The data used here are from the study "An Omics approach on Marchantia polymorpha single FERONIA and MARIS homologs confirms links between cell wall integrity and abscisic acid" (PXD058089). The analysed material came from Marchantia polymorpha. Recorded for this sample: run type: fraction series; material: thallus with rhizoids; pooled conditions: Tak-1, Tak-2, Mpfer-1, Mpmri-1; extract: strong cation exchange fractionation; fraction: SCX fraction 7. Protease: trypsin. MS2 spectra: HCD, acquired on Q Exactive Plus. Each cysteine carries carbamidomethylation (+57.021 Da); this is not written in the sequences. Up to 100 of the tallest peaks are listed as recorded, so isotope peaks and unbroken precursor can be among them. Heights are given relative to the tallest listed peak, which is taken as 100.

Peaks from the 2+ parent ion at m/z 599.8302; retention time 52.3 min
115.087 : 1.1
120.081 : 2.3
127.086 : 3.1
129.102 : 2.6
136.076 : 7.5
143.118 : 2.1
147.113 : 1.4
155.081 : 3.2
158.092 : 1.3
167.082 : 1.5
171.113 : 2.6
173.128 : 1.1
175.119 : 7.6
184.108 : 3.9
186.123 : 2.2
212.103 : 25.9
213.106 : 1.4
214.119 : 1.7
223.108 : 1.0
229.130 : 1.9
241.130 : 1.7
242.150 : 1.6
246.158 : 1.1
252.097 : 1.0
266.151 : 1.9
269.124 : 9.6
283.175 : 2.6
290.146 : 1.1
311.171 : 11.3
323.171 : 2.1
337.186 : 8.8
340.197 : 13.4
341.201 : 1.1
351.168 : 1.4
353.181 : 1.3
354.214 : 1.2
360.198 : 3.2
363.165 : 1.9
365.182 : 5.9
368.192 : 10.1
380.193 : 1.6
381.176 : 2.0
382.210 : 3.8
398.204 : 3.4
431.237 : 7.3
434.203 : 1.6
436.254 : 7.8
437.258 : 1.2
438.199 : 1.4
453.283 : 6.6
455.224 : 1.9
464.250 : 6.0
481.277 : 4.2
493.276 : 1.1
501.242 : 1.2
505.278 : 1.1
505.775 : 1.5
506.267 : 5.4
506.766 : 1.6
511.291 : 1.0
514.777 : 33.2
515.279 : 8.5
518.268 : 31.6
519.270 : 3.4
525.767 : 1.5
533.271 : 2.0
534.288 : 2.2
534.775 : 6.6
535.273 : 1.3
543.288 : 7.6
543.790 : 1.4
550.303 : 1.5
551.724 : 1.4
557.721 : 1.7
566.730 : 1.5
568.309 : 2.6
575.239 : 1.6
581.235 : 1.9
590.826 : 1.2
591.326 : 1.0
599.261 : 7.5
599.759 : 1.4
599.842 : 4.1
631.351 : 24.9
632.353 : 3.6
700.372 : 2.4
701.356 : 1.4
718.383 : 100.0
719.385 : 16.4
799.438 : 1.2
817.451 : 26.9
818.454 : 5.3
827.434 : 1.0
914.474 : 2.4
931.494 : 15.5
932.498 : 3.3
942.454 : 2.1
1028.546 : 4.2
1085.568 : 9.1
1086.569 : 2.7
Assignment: IGPNVSISANAR
Conf.: 0.99
Formula: C50H87N17O17; Explained intensity: 81%; Bond coverage: 11 of 11; Residues whose order the peaks leave open: none
Peaks accounted for:
* 127.086 = int(GP-CO)
* 143.118 = a2
* 155.081 = int(GP)
* 158.092 = y1-NH3
* 171.113 = b2
* 175.119 = y1
* 184.108 = int(PN-CO)
* 186.123 = int(NV-CO)
* 212.103 = int(PN)
* 213.106 = int(PN) isotope
* 214.119 = int(NV)
* 229.130 = y2-NH3
* 246.158 = y2
* 269.124 = int(GPN)
* 311.171 = int(PNV)
* 354.214 = a4
* 360.198 = y3
* 365.182 = b4-NH3
* 368.192 = int(GPNV)
* 382.210 = b4
* 398.204 = int(PNVS)
* 431.237 = y4
* 453.283 = a5
* 464.250 = b5-NH3
* 481.277 = b5
* 501.242 = y5-NH3
* 505.775 = y10-H2O++
* 506.267 = y10-NH3++
* 506.766 = y10-NH3++ isotope
* 511.291 = int(PNVSI)
* 514.777 = y10++
* 515.279 = y10++ isotope
* 518.268 = y5
* 519.270 = y5 isotope
* 534.288 = y11-H2O++
* 534.775 = y11-NH3++
* 535.273 = y11-NH3++ isotope
* 543.288 = y11++
* 543.790 = y11++ isotope
* 550.303 = b6-H2O
* 568.309 = b6
* 590.826 = p-H2O++
* 591.326 = p-H2O++ isotope
* 631.351 = y6
* 632.353 = y6 isotope
* 700.372 = y7-H2O
* 701.356 = y7-NH3
* 718.383 = y7
* 719.385 = y7 isotope
* 799.438 = y8-H2O
* 817.451 = y8
* 818.454 = y8 isotope
* 914.474 = y9-NH3
* 931.494 = y9
* 932.498 = y9 isotope
* 1028.546 = y10
* 1085.568 = y11
* 1086.569 = y11 isotope